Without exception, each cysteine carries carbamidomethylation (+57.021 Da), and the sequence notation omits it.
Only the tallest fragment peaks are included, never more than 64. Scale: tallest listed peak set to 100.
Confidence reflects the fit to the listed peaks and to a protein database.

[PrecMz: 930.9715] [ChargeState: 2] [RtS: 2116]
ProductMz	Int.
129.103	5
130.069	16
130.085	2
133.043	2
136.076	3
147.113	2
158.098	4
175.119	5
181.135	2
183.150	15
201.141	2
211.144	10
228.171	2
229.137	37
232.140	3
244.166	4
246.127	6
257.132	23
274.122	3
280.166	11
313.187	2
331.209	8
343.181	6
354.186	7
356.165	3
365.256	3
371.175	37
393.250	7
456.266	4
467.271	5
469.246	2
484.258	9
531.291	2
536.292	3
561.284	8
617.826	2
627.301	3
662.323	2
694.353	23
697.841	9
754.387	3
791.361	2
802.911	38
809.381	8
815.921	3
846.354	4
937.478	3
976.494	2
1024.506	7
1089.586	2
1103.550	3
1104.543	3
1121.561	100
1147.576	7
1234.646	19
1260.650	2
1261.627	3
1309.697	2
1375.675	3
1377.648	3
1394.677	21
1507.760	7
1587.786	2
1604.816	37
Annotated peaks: y1 175.119, y2 232.140, y3 331.209, y5 531.291, y6 694.353, y7 809.381, y8 937.478, y8++ 469.246, y9 1024.506, y10 1121.561, y10++ 561.284, y11 1234.646, y11++ 617.826, y12 1394.677, y12++ 697.841, y13 1507.760, y13++ 754.387, y14 1604.816, y14++ 802.911, b2 257.132, b3 354.186, b4 467.271, b5 627.301, y10-H2O 1103.550, y10-NH3 1104.543, y12-NH3 1377.648, y14-NH3 1587.786, a2 229.137, internal PI-CO 183.150, internal PI 211.144, internal IC-CO 246.127, internal IC 274.122, internal PSK 313.187, internal PIC 371.175, internal PICL 484.258, C(cam) immonium 133.043, Y immonium 136.076
Peptide call: [+26.0157]-VMPICLPSKDYAEVGR 85%
Mass error: +0.6 ppm | Explained intensity: 81% | Bond coverage: 13 of 15 | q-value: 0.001 | Observed mass: 1859.928 Da

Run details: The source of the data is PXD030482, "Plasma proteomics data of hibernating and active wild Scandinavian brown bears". The sample was sourced from Ursus arctos arctos. Conditions of this sample: material: blood plasma (EDTA); extract: 50K MWCO filter permeate. Proteolysis was carried out with trypsin. Fragmentation: HCD; instrument: Q Exactive HF.